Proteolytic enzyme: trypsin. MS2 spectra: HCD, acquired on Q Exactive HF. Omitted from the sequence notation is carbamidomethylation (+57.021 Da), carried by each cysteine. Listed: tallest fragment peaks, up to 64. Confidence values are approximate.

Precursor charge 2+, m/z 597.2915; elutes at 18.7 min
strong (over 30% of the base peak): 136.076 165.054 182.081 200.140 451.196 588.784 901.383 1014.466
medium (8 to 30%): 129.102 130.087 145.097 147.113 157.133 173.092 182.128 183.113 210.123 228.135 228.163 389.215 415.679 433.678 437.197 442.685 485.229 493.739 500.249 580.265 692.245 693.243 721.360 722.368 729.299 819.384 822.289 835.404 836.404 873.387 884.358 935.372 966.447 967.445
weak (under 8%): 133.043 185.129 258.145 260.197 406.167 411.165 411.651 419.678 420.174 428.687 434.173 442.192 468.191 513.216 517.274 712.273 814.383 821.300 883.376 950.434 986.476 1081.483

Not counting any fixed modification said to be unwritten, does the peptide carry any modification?
No, none to report.

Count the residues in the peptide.
The peptide is 10 residues long.

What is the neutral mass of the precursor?
Subtract 1.00728 from the m/z and multiply the result by 2: 1192.568 Da.

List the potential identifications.
QVMNGFQNQK
Assignment confidence: 0.99

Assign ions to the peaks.
y1-18 129.102, y1-17 130.087, y1 147.113, a2 200.140, b2-18 210.123, b2 228.135, y2-17 258.145, y3 389.215, y4-17 500.249, b5-17 513.216, y4 517.274, y6 721.360, y7 835.404, y8 966.447

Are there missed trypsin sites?
No missed sites.

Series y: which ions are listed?
y1, y3, y4, y6, y7 and y8.

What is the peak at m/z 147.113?
m/z 147.113 is due to y1, that is, the last residue (K), charge 1+.